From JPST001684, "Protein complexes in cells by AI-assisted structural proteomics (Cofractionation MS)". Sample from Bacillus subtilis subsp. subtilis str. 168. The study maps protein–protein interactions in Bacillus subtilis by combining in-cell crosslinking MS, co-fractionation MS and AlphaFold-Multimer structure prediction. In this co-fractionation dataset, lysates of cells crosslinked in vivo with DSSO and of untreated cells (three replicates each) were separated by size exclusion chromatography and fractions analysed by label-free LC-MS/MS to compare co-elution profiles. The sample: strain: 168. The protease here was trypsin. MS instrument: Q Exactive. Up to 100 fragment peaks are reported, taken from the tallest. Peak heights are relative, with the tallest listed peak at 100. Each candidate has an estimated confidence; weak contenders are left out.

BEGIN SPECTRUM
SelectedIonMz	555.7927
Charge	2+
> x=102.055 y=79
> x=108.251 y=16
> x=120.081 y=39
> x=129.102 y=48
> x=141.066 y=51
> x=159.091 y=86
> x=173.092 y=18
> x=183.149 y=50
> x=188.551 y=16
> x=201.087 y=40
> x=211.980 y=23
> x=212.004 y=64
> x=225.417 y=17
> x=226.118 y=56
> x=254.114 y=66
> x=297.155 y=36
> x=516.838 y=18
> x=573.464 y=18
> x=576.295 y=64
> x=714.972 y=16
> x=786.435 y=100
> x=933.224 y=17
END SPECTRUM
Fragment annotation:
576.295,y5
786.435,y7
254.114,b3
129.102,y1-H2O
226.118,a3
First choice: (pyro)-QAAAPLSNIDK (high)
Modified residues: cyclisation to pyroglutamate on the N-terminus
Chemical formula: C48H79N13O17
Theoretical neutral mass: 1109.5717 Da
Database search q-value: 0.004
Precursor neutral mass: 1109.571 Da
Stretches of unproven order: Q1-A3, P5-L6, S7-K11